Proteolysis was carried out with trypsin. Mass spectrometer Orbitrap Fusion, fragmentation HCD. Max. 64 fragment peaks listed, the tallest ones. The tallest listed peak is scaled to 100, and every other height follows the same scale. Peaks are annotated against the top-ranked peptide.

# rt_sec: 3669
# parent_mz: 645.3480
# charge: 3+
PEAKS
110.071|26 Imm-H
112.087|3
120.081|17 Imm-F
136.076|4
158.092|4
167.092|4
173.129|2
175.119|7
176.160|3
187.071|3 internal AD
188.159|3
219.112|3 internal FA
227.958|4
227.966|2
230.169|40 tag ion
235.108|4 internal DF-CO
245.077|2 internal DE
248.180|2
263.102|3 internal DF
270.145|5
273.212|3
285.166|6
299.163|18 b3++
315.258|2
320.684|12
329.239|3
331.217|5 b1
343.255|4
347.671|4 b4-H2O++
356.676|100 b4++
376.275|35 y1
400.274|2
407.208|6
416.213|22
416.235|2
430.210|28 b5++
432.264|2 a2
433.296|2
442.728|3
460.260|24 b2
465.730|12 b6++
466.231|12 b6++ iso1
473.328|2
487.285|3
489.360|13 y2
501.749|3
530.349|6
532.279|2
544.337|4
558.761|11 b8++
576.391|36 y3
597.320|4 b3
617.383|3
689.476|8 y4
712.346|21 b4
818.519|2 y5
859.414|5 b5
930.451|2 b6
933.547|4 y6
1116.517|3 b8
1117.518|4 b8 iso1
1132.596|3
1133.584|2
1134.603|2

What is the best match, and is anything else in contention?
[TMT6plex]-TEHDFAADEISLK[TMT6plex]
Estimated probability: 0.99

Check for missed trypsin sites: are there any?
None present.

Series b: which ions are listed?
b1, b2, b3, b4, b5, b6 and b8.

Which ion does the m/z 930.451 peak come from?
At m/z 930.451 the ion is b6, which denotes the first 6 residues (TEHDFA), charge 1+.